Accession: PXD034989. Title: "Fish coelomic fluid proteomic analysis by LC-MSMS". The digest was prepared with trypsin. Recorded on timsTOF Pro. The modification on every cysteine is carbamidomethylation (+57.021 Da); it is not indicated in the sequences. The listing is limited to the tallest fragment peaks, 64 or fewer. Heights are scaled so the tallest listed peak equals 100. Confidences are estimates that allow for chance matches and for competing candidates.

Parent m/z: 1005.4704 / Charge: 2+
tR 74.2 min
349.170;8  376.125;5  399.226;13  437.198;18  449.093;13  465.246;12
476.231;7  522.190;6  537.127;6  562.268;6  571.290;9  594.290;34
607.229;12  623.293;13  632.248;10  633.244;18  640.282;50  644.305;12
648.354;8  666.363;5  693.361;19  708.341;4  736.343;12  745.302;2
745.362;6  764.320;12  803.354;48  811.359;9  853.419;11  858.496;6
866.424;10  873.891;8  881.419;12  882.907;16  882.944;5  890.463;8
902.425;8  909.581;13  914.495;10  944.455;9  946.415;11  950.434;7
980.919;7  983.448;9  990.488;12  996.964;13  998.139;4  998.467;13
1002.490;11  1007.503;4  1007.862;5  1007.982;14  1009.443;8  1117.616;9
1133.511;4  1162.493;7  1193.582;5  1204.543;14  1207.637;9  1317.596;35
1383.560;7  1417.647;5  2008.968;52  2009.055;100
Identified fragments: 349.170 y3 +SDK, 640.282 y5 +YQ, 803.354 y6 +Y, 902.425 y7 +V, 1317.596 y11, 465.246 b4, 594.290 b5 +E, 693.361 b6 +V, 1009.443 b9 +NSD, 873.891 y15-17^2, 996.964 prec-17^2
Call: FVFAEVNSDVVYYQSDK [high, 99%]
Molecular formula: C93H132N20O30
Calculated mass: 2008.9418 Da
Bonds covered: 8 of 16
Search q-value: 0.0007
Neutral mass: 2008.926 Da
Order taken from the database: F1-A4, N7-D9, Y13-Q14, S15-K17